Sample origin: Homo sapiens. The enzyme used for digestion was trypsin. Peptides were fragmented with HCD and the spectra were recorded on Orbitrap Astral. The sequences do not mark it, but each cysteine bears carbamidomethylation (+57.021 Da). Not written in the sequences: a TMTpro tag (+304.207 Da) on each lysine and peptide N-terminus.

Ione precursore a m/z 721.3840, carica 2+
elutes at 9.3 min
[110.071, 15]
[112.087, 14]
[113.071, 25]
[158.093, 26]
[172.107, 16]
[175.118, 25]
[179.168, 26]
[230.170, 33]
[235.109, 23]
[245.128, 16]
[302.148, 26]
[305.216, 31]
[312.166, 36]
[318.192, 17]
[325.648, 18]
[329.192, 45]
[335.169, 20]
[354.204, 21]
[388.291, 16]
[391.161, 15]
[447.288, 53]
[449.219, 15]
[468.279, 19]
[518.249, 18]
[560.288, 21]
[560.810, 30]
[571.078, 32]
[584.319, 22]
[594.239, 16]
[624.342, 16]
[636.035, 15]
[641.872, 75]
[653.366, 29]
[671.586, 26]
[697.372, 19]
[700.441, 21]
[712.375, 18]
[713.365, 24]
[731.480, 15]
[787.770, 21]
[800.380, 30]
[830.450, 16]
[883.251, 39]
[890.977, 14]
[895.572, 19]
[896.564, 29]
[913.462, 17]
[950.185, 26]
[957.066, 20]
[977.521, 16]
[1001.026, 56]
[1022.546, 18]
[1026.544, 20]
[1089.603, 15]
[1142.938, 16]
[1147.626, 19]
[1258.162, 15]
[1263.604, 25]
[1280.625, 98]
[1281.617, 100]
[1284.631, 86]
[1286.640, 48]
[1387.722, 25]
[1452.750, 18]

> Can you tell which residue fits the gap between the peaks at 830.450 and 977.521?
The gap comes to 147.071. The residue that fits is phenylalanine (F), residue mass 147.068.

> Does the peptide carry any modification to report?
No modification to report.

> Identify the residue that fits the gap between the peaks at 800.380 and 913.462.
The two peaks differ by 113.082; this matches leucine or isoleucine (L/I), residue mass 113.084.

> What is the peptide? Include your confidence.
CFGMLLSPGR [99%]

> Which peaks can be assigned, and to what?
immonium R-NH3 at 112.087; y1-NH3 at 158.093; y1 at 175.118; intact tag at 305.216; y3-NH3 at 312.166; y3 at 329.192; a2 at 584.319; prec-H2O 2+ at 712.375; b4 at 800.380; y8 at 830.450; b5 at 913.462; y9 at 977.521; b6 at 1026.544

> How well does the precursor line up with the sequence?
Calc. m/z 721.3844, error -0.5 ppm.

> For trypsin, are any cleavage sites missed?
None were missed.

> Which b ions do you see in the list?
b4, b5 and b6.

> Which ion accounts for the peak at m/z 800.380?
The identity of the m/z 800.380 peak is b4: the first 4 residues (CFGM), charge 1+.